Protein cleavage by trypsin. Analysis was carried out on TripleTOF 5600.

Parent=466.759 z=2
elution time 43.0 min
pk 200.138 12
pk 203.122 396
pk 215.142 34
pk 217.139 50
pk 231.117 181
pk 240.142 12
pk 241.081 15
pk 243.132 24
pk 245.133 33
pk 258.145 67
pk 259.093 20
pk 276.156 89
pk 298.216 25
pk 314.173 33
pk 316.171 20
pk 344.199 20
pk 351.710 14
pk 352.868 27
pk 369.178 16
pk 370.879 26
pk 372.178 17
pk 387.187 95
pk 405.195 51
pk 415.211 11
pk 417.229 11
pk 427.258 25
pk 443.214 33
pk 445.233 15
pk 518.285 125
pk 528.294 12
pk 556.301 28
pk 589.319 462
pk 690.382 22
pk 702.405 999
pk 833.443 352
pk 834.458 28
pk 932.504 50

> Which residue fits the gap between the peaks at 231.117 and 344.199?
Gap of 113.082 observed, consistent with residue mass 113.084 for leucine or isoleucine (L/I).

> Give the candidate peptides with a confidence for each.
VMIALEEK
Confidence in the match: 0.99
Runners-up: n/a

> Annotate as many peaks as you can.
a2 = 203.122, MI-CO internal = 217.139, b2 = 231.117, EE-H2O internal = 241.081, MI internal = 245.133, y2-H2O = 258.145, EE internal = 259.093, y2 = 276.156, ALE internal = 314.173, MIA internal = 316.171, b3 = 344.199, y6^2+ = 351.710, LEE internal = 372.178, y3-H2O = 387.187, y3 = 405.195, y7^2+ = 417.229, IALE internal = 427.258, ALEE internal = 443.214, y4 = 518.285, y5 = 589.319, y6 = 702.405, y7 = 833.443